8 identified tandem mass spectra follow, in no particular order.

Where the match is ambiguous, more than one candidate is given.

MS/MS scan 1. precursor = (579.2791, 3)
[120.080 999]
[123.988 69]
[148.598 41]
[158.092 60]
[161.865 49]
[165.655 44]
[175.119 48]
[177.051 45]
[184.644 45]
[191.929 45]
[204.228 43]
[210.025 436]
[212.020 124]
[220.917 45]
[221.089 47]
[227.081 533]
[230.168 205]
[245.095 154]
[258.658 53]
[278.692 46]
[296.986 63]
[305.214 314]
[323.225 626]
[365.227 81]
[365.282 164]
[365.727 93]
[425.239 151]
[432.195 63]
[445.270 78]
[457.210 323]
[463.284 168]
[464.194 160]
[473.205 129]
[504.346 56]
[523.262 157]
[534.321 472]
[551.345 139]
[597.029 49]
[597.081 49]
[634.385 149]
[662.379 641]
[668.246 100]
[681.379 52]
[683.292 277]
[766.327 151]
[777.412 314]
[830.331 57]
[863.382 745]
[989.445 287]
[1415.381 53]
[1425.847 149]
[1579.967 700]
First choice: (tmtpro)-GTAQFPM(ox)C(cam)GFSGR
Match confidence: 0.99
PTMs: a TMTpro tag on the N-terminus, oxidation on M7 and carbamidomethylation on C8 | Explained intensity: 45% | Backbone bonds with an ion: 8 of 12
Fragment matches:
ion	m/z
imm F	120.080
y1-NH3	158.092
y1	175.119
intact tag	305.214
y8-CH4SO^2+	432.195
b2-H2O	445.270
b2	463.284
y8^2+	464.194
y5	523.262
b3	534.321
a4	634.385
b4	662.379
y6	683.292
y7-CH4SO	766.327
y7	830.331
y8-CH4SO	863.382

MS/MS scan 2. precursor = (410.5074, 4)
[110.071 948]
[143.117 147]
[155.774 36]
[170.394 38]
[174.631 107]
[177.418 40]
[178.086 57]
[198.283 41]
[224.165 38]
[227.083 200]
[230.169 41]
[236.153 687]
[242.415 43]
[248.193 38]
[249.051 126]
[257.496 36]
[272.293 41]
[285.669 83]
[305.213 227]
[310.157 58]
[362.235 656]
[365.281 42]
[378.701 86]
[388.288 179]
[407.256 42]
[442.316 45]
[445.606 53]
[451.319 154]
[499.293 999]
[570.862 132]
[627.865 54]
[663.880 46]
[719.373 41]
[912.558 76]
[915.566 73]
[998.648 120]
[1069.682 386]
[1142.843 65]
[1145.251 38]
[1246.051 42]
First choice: (tmtpro)-GHAADK(tmtpro)K(tmtpro)
Match confidence: 0.99
PTMs: a TMTpro tag on the N-terminus, a TMTpro tag on K6 and a TMTpro tag on K7 | Explained intensity: 60% | Backbone bonds with an ion: 6 of 6
Fragment matches:
ion	m/z
imm H	110.071
b3^2+	285.669
intact tag	305.213
b1	362.235
b5^2+	378.701
y2^2+	442.316
y1	451.319
b2	499.293
y5^2+	570.862
y3	998.648
y4	1069.682

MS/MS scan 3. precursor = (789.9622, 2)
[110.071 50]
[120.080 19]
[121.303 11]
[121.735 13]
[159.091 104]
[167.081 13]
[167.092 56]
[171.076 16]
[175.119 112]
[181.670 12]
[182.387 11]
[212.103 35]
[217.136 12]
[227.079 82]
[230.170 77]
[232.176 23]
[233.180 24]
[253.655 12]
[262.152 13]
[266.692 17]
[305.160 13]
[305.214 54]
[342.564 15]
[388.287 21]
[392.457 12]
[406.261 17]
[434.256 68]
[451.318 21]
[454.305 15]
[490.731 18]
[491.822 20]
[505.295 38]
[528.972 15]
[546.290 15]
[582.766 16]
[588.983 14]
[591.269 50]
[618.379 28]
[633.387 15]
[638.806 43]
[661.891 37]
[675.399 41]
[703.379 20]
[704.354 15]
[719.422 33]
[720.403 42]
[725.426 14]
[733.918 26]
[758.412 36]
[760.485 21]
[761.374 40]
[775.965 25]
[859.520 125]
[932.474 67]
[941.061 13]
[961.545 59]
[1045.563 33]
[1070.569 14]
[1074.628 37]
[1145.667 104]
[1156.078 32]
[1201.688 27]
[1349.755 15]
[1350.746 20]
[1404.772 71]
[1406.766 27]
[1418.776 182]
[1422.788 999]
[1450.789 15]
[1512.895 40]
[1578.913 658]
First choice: (tmtpro)-EALGLAPSTLFR
Match confidence: 0.99
PTMs: a TMTpro tag on the N-terminus | Explained intensity: 35% | Backbone bonds with an ion: 6 of 11
Fragment matches:
ion	m/z
imm F	120.080
y1	175.119
y2-NH3	305.160
intact tag	305.214
a1	406.261
b1	434.256
b2	505.295
b3	618.379
b4	675.399
y6-NH3	703.379
y6	720.403
b6	859.520
y9	961.545
y10	1074.628
y11	1145.667
p	1578.913

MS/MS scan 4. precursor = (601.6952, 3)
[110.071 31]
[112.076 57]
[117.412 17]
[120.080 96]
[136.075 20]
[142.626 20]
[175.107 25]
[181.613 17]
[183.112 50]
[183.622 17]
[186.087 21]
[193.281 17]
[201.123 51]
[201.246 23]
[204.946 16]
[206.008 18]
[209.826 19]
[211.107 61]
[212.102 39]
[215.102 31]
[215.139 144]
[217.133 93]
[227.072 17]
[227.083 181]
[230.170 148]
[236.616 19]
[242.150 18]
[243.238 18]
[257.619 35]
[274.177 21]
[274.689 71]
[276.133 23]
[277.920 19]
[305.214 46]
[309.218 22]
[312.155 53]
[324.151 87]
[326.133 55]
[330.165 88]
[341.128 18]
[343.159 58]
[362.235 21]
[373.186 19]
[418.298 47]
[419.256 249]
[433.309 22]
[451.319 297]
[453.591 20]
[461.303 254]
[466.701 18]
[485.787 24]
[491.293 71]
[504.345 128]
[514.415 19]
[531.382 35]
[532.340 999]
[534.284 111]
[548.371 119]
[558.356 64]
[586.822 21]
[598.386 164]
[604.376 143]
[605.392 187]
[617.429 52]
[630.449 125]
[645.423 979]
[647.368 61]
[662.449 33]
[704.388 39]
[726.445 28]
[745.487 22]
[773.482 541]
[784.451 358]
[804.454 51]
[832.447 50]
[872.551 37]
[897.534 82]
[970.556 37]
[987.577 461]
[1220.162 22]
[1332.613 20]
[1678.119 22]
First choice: (tmtpro)-GVPPEIMGIGPK(tmtpro)
Match confidence: 0.99
PTMs: a TMTpro tag on the N-terminus and a TMTpro tag on K12 | Explained intensity: 19% | Backbone bonds with an ion: 8 of 11
Fragment matches:
ion	m/z
y2^2+	274.689
intact tag	305.214
b1	362.235
a2	433.309
y1	451.319
b2	461.303
y2	548.371
b3	558.356
y3	605.392
b5	784.451
b6	897.534

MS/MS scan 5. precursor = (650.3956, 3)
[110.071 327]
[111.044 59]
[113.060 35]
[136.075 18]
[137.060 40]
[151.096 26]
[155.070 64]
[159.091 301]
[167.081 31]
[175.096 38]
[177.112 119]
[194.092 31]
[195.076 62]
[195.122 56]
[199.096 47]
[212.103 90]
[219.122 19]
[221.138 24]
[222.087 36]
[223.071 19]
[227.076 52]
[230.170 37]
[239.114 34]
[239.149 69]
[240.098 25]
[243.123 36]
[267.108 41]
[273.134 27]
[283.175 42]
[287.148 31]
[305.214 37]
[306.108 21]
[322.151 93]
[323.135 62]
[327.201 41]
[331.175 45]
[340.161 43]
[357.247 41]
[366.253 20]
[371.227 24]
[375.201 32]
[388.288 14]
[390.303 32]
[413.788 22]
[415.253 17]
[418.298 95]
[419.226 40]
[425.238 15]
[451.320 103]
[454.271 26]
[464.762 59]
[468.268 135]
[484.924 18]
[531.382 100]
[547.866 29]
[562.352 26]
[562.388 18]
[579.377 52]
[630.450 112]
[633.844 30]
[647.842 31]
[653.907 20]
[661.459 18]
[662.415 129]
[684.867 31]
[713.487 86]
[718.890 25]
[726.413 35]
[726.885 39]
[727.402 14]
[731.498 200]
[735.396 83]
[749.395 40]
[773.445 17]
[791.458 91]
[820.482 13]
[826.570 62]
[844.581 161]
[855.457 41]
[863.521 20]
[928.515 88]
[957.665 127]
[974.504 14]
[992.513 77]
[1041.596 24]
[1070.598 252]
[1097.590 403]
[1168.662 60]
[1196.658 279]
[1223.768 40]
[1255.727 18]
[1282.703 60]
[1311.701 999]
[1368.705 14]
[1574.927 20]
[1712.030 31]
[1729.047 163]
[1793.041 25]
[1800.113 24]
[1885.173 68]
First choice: (tmtpro)-ILVTLLHEM(ox)QK(tmtpro)
Match confidence: 0.99
PTMs: a TMTpro tag on the N-terminus, oxidation on M9 and a TMTpro tag on K11 | Explained intensity: 30% | Backbone bonds with an ion: 10 of 10
Fragment matches:
ion	m/z
imm H	110.071
intact tag	305.214
a1	390.303
b1	418.298
y4-H2O^2+	419.226
y1	451.320
b2	531.382
b7^2+	547.866
y2-NH3	562.352
y2	579.377
b3	630.450
y3-CH4SO	662.415
b4-H2O	713.487
y3	726.413
b4	731.498
y4-CH4SO	791.458
b5-H2O	826.570
b5	844.581
y4	855.457
y5-CH4SO	928.515
b6	957.665
y5-H2O	974.504
y5	992.513
y6-CH4SO	1041.596
b8	1223.768
y8-CH4SO	1255.727

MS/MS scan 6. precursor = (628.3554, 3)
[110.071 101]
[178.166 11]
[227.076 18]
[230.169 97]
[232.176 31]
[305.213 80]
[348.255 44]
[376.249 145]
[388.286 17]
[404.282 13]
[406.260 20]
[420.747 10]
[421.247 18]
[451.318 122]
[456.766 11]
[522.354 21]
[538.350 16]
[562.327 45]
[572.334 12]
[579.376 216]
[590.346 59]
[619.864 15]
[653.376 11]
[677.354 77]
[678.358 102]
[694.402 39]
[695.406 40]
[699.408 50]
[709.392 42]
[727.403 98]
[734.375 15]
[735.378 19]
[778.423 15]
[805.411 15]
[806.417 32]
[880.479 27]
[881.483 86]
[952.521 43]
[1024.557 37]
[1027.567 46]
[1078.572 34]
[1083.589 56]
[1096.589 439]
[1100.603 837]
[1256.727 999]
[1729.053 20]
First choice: (tmtpro)-TPSHIAFTADSK(tmtpro)
Match confidence: 0.90
PTMs: a TMTpro tag on the N-terminus and a TMTpro tag on K12 | Explained intensity: 14% | Backbone bonds with an ion: 7 of 11
Fragment matches:
ion	m/z
imm H	110.071
intact tag	305.213
b1	406.260
b5^2+	420.747
y1	451.318
y2	538.350
b3-H2O	572.334
b3	590.346
y3	653.376
a4	699.408
b4-H2O	709.392
b4	727.403

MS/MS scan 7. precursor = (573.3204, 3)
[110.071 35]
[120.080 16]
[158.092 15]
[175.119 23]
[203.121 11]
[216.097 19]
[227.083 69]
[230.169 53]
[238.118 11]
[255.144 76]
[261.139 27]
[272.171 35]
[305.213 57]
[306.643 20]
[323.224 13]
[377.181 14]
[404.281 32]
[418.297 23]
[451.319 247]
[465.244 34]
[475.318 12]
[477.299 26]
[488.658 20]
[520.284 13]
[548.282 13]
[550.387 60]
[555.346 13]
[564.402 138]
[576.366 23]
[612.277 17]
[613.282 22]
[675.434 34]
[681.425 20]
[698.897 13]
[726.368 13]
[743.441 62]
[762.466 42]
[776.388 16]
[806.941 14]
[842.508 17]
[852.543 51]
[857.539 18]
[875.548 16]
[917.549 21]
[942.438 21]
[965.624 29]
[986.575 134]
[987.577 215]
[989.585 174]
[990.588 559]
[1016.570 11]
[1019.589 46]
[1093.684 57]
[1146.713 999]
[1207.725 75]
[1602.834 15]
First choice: (tmtpro)-C(cam)M(ox)LDTNVLK(tmtpro)
Match confidence: 0.90
PTMs: a TMTpro tag on the N-terminus, carbamidomethylation on C1, oxidation on M2 and a TMTpro tag on K9 | Explained intensity: 14% | Backbone bonds with an ion: 4 of 8
Fragment matches:
ion	m/z
intact tag	305.213
y1	451.319
b1	465.244
b2-CH4SO	548.282
y2	564.402
b2	612.277
b4-CH4SO	776.388

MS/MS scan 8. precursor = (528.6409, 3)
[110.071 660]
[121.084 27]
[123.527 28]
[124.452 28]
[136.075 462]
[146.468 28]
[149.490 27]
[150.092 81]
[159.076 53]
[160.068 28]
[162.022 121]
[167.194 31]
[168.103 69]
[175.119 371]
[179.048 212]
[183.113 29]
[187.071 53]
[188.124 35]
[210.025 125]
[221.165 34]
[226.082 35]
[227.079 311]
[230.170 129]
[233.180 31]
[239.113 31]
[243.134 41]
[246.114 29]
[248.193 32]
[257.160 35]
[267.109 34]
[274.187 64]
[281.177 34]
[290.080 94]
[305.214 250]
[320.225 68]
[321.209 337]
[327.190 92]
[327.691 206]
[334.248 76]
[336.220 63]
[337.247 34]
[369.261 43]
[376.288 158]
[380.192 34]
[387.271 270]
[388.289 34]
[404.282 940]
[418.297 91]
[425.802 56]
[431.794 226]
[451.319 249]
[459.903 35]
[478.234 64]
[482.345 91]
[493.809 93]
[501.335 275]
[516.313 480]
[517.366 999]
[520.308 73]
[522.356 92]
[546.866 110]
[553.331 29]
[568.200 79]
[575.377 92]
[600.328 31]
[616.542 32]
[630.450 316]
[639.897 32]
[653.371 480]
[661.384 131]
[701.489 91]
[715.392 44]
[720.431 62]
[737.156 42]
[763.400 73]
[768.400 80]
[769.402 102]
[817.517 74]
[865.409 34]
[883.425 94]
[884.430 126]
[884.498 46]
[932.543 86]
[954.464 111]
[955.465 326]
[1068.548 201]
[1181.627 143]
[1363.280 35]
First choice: (tmtpro)-VLIADDHEIVR
Match confidence: 0.99
PTMs: a TMTpro tag on the N-terminus | Explained intensity: 49% | Backbone bonds with an ion: 10 of 10
Fragment matches:
ion	m/z
imm H	110.071
int. AD-CO	159.076
y1	175.119
int. AD	187.071
int. HE-CO	239.113
int. EI	243.134
y2-NH3	257.160
int. HE	267.109
y2	274.187
intact tag	305.214
y5^2+	327.190
y3-H2O	369.261
a1	376.288
int. HEI	380.192
y3	387.271
b1	404.282
y4	516.313
b2	517.366
b3	630.450
y5	653.371
b4	701.489
y6	768.400
y7-H2O	865.409
y7	883.425
y8	954.464

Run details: Digest: trypsin. Recorded on Orbitrap Exploris 480. Fragment peaks have been charge-reduced to 1+ wherever their charge could be determined.